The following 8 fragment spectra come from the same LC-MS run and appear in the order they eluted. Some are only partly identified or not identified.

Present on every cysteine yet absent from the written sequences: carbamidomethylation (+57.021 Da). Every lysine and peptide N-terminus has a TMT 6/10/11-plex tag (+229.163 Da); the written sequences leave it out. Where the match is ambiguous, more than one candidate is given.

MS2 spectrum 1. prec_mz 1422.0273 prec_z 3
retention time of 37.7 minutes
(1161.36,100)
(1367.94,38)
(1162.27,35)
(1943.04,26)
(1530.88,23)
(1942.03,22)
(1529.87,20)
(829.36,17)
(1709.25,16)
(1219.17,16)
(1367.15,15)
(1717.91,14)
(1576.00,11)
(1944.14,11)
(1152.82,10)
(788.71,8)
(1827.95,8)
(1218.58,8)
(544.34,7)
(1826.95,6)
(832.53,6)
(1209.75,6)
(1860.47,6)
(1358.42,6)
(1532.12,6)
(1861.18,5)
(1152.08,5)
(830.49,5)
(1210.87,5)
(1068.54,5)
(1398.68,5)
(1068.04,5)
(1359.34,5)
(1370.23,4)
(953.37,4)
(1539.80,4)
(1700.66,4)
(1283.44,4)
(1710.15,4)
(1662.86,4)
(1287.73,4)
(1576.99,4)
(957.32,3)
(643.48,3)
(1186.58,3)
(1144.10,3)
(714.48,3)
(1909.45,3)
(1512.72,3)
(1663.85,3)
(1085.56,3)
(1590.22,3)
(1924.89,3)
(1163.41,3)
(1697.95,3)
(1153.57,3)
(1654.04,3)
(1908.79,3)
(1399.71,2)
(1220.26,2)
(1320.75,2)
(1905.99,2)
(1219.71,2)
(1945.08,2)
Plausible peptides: {"QADVADQQTTELPAEN(+0.98)GETENQSPASEEEKEAK as its M+2 isotope": "80%", "QADVADQQTTELPAENGETEN(+0.98)QSPASEEEKEAK as its M+2 isotope": "5%"}
Protein match: Non-histone chromosomal protein HMG-14 (Hmgn1, P18608)
Explained peaks (first sequence): 1320.75 = y7, 1576.00 = y10, 1662.86 = y11, 1161.36 = y17++, 1218.58 = y18++, 1367.15 = y21++, 544.34 = b3, 643.48 = b4, 714.48 = b5, 829.36 = b6, 1085.56 = b8, 1186.58 = b9, 1287.73 = b10, 1529.87 = b12, 1697.95 = b14, 1826.95 = b15, 1942.03 = b16, 1152.82 = y17-NH3++, 1209.75 = y18-H2O++, 1068.54 = b8-NH3, 1398.68 = b11-H2O, 1512.72 = b12-NH3, 830.49 = b6 13C, 1576.99 = y10 13C, 1663.85 = y11 13C, 1827.95 = b15 13C, 1943.04 = b16 13C

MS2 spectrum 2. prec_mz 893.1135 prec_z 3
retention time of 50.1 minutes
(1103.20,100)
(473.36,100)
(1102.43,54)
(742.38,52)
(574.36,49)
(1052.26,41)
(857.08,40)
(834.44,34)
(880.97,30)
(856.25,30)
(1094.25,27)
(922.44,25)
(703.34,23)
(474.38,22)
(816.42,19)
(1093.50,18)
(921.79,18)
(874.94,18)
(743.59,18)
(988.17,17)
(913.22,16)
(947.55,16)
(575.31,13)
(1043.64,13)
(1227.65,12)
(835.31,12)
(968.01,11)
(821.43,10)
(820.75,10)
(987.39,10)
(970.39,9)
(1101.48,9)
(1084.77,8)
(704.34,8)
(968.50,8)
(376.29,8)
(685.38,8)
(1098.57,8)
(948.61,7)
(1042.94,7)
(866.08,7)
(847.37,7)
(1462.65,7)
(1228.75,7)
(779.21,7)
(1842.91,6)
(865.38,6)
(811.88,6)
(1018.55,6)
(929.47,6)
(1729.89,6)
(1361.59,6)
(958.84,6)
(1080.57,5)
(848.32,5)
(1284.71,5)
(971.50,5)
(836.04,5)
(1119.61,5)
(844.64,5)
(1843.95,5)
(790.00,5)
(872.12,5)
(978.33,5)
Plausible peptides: {"DAGTPAPMQEGN(+0.98)GTTAIMETPK as its M+1 isotope": "90%"}
Matched intensity: 59% | Protein match: Proliferation marker protein Ki-67 (Mki67, E9PVX6)
Explained peaks: 376.29 = y1, 473.36 = y2, 574.36 = y3, 703.34 = y4, 834.44 = y5, 947.55 = y6, 1018.55 = y7, 1119.61 = y8, 790.00 = y13++, 968.01 = y16++, 742.38 = b6, 970.39 = b8, 1098.57 = b9, 1227.65 = b10, 1284.71 = b11, 1729.89 = b16, 865.38 = b16++, 1842.91 = b17, 921.79 = b17++, 987.39 = b18++, 685.38 = y4-H2O, 816.42 = y5-H2O, 929.47 = y6-H2O, 1080.57 = b9-H2O, 913.22 = b17-H2O++, 1052.26 = y18++ or b19++, 1093.50 = b20-H2O++ or y19-H2O++, 1102.43 = b20++ or y19++, 474.38 = y2 13C, 575.31 = y3 13C, 704.34 = y4 13C, 835.31 = y5 13C, 948.61 = y6 13C, 971.50 = b8 13C, 1228.75 = b10 13C, 1843.95 = b17 13C

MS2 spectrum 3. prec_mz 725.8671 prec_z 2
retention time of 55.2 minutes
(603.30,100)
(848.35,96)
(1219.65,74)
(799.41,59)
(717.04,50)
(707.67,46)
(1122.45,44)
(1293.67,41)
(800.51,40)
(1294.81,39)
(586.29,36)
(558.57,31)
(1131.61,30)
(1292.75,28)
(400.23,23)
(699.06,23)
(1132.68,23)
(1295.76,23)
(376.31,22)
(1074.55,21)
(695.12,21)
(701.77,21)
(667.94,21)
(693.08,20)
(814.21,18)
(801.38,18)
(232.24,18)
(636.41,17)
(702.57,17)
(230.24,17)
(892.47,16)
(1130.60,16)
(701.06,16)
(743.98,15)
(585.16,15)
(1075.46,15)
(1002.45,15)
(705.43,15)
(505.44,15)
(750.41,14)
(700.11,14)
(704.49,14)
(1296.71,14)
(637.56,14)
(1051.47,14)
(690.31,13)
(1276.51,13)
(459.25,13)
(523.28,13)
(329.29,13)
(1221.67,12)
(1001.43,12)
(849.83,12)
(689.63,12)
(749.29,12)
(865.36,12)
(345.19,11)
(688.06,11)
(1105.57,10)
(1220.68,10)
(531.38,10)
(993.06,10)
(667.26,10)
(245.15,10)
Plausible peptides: {"VAWFDQQN(+0.98)GR": "95%"}
Matched intensity: 35% | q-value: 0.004 | Protein match: H1.10 linker histone (H1f10, A0A991ENW0)
Explained peaks: 232.24 = y2, 603.30 = y5, 865.36 = y7, 1051.47 = y8, 1122.45 = y9, 329.29 = b1, 400.23 = b2, 586.29 = b3, 848.35 = b5, 1219.65 = b8, 1276.51 = b9, 705.43 = a4, 717.04 = prec-H2O++, 1220.68 = b8 13C

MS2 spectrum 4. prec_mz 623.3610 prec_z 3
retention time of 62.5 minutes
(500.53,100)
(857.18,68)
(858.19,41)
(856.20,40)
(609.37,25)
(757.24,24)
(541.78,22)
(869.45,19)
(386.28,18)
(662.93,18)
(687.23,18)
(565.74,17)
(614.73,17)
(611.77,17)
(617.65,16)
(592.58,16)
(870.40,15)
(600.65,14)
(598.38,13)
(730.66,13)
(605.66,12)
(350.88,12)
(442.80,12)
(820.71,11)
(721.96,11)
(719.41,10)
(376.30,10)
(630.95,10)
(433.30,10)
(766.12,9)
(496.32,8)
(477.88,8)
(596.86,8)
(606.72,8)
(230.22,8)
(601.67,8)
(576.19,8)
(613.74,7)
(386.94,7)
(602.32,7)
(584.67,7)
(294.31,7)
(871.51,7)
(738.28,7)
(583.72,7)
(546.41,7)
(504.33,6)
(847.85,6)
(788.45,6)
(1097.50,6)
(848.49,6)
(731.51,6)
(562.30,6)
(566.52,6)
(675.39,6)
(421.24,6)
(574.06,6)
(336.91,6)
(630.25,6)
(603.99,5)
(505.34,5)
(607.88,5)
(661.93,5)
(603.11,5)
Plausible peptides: {"KLALDMEISAYR": "99%"}
Matched intensity: 33%
Explained peaks: 496.32 = y4, 609.37 = y5, 738.28 = y6, 869.45 = y7, 1097.50 = y9, 294.31 = b1++, 350.88 = b2++, 386.28 = b3++, 442.80 = b4++, 500.53 = b5++, 565.74 = b6++, 687.23 = b8++, 730.66 = b9++, 766.12 = b10++, 617.65 = prec-H2O+++

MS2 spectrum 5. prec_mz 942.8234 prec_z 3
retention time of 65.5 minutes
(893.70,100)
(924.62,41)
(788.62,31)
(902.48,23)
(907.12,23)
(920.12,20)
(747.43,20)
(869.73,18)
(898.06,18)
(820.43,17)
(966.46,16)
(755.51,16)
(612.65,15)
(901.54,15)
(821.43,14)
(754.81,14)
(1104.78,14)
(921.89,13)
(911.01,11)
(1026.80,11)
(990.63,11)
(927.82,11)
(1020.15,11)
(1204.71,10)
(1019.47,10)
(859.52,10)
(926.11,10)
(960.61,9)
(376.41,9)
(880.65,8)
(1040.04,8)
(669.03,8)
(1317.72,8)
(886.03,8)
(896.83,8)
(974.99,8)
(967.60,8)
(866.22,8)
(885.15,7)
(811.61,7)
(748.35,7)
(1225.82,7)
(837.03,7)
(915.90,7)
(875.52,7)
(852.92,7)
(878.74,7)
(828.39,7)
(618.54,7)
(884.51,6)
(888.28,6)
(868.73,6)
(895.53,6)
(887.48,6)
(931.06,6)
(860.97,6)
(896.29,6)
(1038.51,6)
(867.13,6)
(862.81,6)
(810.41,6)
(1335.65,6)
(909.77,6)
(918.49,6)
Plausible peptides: {"DLSQDIHGQLGDIDQDVEIEK as its M+1 isotope": "99%"}
Matched intensity: 28% | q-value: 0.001 | Protein match: Fanconi anemia group I protein homolog (Fanci, Q8K368)
Explained peaks: 376.41 = y1, 618.54 = y3, 747.43 = y4, 1204.71 = y8, 1317.72 = y9, 866.22 = y13++, 1019.47 = y16++, 788.62 = b5, 901.54 = b6, 1038.51 = b7, 612.65 = b9++, 669.03 = b10++, 754.81 = b12++, 811.61 = b13++, 990.63 = b16++, 1040.04 = b17++, 1104.78 = b18++, 1225.82 = b20++, 884.51 = b6-NH3, 748.35 = y4 13C

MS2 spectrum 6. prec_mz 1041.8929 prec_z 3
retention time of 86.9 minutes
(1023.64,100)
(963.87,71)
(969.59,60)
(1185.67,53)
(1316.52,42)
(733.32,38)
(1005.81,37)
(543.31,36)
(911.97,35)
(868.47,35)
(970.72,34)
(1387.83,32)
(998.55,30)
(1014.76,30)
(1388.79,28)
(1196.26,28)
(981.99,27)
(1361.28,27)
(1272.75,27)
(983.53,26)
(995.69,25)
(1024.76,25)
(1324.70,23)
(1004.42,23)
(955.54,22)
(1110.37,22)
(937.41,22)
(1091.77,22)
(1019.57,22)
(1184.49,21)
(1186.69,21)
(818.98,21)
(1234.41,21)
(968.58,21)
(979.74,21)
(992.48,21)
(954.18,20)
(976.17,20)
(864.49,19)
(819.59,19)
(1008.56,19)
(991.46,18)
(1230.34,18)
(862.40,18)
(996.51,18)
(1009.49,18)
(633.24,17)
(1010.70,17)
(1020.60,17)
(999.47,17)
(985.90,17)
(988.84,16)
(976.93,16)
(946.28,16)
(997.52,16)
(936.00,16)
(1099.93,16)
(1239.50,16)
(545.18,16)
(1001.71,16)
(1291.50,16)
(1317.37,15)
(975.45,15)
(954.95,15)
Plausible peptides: {"ILSPPAGLLSDEDVVDSPILESTAADLR as its M+1 isotope": "90%"}
Matched intensity: 31% | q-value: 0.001 | Protein match: Kinesin-like protein KIF20A (Kif20a, P97329)
Explained peaks: 545.18 = y5, 733.32 = y7, 862.40 = y8, 975.45 = y9, 1185.67 = y11, 1272.75 = y12, 1387.83 = y13, 543.31 = b3, 1091.77 = b9, 818.98 = b14++, 868.47 = b15++, 969.59 = b17++, 1239.50 = b22++, 1230.34 = b22-H2O++, 1316.52 = b24-H2O++, 1186.69 = y11 13C, 1388.79 = y13 13C

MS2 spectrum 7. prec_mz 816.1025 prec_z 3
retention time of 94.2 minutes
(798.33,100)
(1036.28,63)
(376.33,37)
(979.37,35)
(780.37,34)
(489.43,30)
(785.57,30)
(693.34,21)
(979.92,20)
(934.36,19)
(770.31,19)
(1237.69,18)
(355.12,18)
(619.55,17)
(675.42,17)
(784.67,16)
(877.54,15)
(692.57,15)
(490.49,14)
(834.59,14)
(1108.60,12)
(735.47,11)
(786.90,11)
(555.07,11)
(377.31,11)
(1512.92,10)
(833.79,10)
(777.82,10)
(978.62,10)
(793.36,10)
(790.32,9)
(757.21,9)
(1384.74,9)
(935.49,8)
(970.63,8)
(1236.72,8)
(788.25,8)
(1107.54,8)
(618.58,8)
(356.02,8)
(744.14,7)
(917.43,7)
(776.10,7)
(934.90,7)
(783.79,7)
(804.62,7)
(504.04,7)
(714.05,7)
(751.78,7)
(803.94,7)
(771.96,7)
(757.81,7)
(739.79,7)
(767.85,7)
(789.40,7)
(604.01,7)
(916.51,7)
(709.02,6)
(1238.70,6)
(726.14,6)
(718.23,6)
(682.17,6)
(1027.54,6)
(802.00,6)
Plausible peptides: {"LFLDFLEEFQGSDGEIK as its M+1 isotope": "95%", "LFLDFLEEFQ(+0.98)GSDGEIK": "5%"}
Matched intensity: 23% | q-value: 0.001 | Protein match: DNA replication licensing factor MCM6 (Mcm6, P97311)
Explained peaks (first sequence): 376.33 = y1, 489.43 = y2, 618.58 = y3, 675.42 = y4, 877.54 = y6, 1107.54 = b7, 1236.72 = b8, 692.57 = b9++, 979.37 = b15++, 916.51 = y7-H2O, 776.10 = b11-H2O++, 978.62 = b6 or y15++, 377.31 = y1 13C

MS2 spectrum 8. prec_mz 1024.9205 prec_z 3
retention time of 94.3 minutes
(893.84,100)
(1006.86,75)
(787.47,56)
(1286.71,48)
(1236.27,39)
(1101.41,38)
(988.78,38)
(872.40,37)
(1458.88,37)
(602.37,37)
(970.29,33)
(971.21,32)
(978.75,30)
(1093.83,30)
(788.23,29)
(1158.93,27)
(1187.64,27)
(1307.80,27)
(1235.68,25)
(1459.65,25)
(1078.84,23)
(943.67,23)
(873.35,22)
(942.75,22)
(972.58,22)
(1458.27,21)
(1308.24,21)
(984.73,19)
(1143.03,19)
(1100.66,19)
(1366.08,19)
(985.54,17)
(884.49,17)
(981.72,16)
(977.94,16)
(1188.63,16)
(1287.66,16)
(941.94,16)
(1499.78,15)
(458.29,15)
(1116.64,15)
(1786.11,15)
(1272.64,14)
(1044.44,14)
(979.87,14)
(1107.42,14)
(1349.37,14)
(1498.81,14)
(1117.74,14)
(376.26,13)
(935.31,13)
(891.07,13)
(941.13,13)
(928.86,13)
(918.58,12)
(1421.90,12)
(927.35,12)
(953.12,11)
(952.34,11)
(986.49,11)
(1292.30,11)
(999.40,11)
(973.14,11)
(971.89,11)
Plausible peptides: {"LDAVEDLMAVPDKVTEVADLLK as its M+1 isotope": "99%"}
Matched intensity: 43% | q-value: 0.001 | Protein match: DNA mismatch repair protein Msh6 (Msh6, P54276)
Explained peaks: 376.26 = y1, 602.37 = y3, 787.47 = y10++, 1786.11 = y12, 893.84 = y12++, 978.75 = y14++, 1044.44 = y15++, 1272.64 = y19++, 1307.80 = y20++, 458.29 = b2, 872.40 = b6, 1116.64 = b8, 1187.64 = b9, 1286.71 = b10, 1498.81 = b12, 928.86 = b13++, 977.94 = b14++, 1143.03 = b17++, 1235.68 = b19++, 1292.30 = b20++, 1100.66 = y16++ or y8-NH3, 873.35 = b6 13C, 1188.63 = b9 13C, 1287.66 = b10 13C, 1499.78 = b12 13C

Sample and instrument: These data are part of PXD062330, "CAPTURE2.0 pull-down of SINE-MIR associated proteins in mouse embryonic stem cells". Sample species: Mus musculus. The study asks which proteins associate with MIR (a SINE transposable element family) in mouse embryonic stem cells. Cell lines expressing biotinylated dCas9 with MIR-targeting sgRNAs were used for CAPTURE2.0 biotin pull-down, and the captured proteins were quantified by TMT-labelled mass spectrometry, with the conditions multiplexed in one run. Sample details: strain: embryonic stem cells; material: cells; extract: CAPTURE2.0 biotin pull-down (biotinylated dCas9 with MIR-targeting sgRNAs). The protein sample was treated with trypsin for digestion. Acquisition details: instrument Orbitrap Eclipse, fragmentation CID. Fragment m/z values are accurate only to about 0.5.